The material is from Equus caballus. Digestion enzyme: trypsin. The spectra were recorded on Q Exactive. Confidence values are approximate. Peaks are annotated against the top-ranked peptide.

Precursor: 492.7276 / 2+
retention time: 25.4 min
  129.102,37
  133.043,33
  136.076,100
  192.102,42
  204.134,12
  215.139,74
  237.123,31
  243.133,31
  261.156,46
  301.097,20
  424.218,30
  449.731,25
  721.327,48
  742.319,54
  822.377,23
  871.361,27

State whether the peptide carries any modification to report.
Yes (carbamidomethylation on C5).

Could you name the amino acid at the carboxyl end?
K (lysine).

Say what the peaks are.
y1-H2O at 129.102 | immonium C(cam) at 133.043 | immonium Y at 136.076 | y2 at 204.134 | a2 at 215.139 | b2 at 243.133 | y3 at 261.156 | y4 at 424.218 | y7 at 742.319 | y8 at 871.361

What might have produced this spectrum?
{"IEGTC(+57.02)YGGK": "confident"}

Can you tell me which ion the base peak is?
The peak at m/z 136.076 comes from immonium Y, that is, the immonium ion of tyrosine.

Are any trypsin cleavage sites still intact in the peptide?
None.

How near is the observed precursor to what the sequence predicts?
The mass error is +2.5 ppm, as the calculated m/z is 492.7264.